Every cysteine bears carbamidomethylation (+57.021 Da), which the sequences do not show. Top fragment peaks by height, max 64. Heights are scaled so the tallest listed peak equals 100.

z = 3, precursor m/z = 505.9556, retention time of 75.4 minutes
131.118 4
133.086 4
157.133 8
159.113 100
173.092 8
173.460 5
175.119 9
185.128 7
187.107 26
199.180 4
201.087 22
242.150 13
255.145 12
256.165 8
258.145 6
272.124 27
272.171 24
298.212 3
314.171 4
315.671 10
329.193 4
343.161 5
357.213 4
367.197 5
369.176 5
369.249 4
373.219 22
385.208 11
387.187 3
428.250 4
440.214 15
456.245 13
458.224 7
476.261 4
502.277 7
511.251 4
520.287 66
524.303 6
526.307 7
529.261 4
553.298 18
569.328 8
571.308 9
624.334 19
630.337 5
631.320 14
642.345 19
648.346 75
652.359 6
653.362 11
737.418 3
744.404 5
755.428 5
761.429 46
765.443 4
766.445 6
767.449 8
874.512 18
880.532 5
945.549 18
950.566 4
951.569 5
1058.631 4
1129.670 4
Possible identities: {"SVAEALAILQFTPR": "99%"}
Modified residues: none
Calculated mass: 1514.8457 Da
Mass error: -0.5 ppm
Matched intensity: 84%
Bond coverage: 12 of 13
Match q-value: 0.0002
Measured neutral mass: 1514.845 Da
Fragment annotation: 157.133 = int AL-CO, 159.113 = a2, 173.092 = int AE-CO, 175.119 = y1, 185.128 = int AL, 187.107 = b2, 201.087 = int AE, 242.150 = int LQ, 255.145 = y2-NH3, 256.165 = int ALA, 258.145 = b3, 272.124 = int AEA, 272.171 = y2, 298.212 = int LAI, 314.171 = int EAL, 315.671 = y5-H2O^2+, 369.176 = b4-H2O, 369.249 = int ALAI, 373.219 = y3, 385.208 = int AEAL, 387.187 = b4, 440.214 = b5-H2O, 458.224 = b5, 502.277 = y4-H2O, 520.287 = y4, 553.298 = b6-H2O, 571.308 = b6, 624.334 = b7-H2O, 630.337 = y5-H2O, 631.320 = y5-NH3, 642.345 = b7, 648.346 = y5, 737.418 = b8-H2O, 744.404 = y6-NH3, 755.428 = b8, 761.429 = y6, 874.512 = y7, 945.549 = y8, 1058.631 = y9, 1129.670 = y10

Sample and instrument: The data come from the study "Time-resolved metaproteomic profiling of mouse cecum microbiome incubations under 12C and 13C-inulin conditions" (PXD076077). The protein sample was treated with trypsin for digestion. Acquired on Orbitrap Fusion with HCD.